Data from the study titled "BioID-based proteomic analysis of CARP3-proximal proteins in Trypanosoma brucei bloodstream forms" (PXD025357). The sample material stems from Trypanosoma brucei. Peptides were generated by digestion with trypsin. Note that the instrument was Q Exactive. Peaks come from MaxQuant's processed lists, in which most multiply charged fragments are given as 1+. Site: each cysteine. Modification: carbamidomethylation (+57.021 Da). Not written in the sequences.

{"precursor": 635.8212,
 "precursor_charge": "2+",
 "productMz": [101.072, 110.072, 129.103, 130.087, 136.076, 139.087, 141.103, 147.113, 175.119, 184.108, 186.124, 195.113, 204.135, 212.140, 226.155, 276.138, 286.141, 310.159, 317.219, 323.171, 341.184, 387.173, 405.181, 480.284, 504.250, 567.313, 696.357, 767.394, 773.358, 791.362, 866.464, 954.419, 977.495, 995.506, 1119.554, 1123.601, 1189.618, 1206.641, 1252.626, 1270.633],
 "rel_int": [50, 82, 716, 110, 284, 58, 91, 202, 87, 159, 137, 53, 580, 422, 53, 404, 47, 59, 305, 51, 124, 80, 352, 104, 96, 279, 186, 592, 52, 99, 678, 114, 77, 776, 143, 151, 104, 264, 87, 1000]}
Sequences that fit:
1. M[Oxidation]KEVAESYLGK (confident, 99%)
PTMs: oxidation on M1; Monoisotopic mass: 1269.6275 Da; Precursor error: +0.3 ppm; Matched intensity: 85%; Backbone bonds with an ion: 10 of 10; Protein match: Heat shock 70 kDa protein 4 (P11145); Protein positions: 128-138; Organism: Trypanosoma brucei; Precursor neutral mass: 1269.628 Da; Order taken from the database: none
Marked peaks: 147.11: y1, 204.14: y2, 317.22: y3, 480.28: y4, 567.31: y5, 696.36: y6, 767.39: y7, 866.46: y8, 995.51: y9, 1123.60: y10, 276.14: b2, 405.18: b3, 504.25: b4, 791.36: b7, 954.42: b8, 129.10: y1-H2O, 130.09: y1-NH3, 186.12: y2-H2O, 977.50: y9-H2O, 212.14: b2-CH4SO, 341.18: b3-CH4SO, 387.17: b3-H2O, 773.36: b7-H2O, 1270.63: prec, 136.08: imm(Y)